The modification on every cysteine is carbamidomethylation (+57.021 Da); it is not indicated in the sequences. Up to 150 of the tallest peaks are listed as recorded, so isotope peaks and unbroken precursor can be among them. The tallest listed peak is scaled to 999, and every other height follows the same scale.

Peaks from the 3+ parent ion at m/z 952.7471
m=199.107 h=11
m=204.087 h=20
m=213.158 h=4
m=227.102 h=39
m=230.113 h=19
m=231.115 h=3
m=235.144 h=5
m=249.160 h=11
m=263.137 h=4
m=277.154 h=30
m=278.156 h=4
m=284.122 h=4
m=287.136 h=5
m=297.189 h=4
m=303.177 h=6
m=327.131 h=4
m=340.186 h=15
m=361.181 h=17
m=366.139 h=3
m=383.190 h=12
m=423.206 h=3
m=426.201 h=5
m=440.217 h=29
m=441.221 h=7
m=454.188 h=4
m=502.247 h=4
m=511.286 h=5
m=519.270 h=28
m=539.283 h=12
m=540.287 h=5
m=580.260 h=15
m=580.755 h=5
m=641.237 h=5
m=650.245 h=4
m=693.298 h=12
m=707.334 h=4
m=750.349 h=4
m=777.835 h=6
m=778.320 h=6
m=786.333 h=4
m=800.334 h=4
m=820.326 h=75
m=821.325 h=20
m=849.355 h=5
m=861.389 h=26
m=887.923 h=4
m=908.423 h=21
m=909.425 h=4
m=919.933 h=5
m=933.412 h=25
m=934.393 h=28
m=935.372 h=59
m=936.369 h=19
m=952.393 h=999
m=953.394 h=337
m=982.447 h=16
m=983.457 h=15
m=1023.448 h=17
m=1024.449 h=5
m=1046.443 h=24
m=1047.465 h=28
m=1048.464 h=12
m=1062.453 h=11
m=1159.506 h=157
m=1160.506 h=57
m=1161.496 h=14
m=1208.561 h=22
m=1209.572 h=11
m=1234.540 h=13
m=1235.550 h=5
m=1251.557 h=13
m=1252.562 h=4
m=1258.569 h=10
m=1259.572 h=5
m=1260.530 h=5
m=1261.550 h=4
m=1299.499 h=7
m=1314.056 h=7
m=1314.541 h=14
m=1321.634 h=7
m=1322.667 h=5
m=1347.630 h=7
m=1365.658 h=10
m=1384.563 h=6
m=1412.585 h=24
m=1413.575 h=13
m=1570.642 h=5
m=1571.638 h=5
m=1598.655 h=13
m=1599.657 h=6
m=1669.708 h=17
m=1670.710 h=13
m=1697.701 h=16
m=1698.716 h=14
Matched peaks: 1159.51 = y10, 820.33 = y7, 1160.51 = y10 iso1, 933.41 = y8, 1412.59 = b12, 821.33 = y7 iso1, 230.11 = b2, 361.18 = y3, 1697.70 = b14, 580.26 = y10++, 340.19 = internal PEL, 1698.72 = b14 iso1, 1598.66 = b13, 1062.45 = y9, 1258.57 = y11, 1314.06 = y22++, 1299.50 = b11, 1599.66 = b13 iso1, 849.36 = b14++, 1259.57 = y11 iso1, 287.14 = b3, 641.24 = b11-H2O++, 650.25 = b11++, 231.12 = b2 iso1
Best match: TQGYDSECRDSIWVPELPSCDADR (probable, 90%)
Elemental formula: C118H178N34O45S2; Monoisotopic mass: 2855.2127 Da; Matched intensity: 20%; Bond coverage: 10 of 23; Protein: Metalloendopeptidase (DPMN_150155, A0A9D4FH62); Position in protein: 459-482; Measured neutral mass: 2855.219 Da; Order not shown by the fragments: T1-Q2, Y4-S11, P18-D21, A22-R24

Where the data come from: Source species: Dreissena polymorpha. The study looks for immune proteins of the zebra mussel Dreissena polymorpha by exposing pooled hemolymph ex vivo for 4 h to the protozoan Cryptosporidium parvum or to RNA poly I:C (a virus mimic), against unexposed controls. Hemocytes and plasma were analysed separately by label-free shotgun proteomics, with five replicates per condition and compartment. Protease for the digest: trypsin. Mass spectrometer used: Q Exactive HF.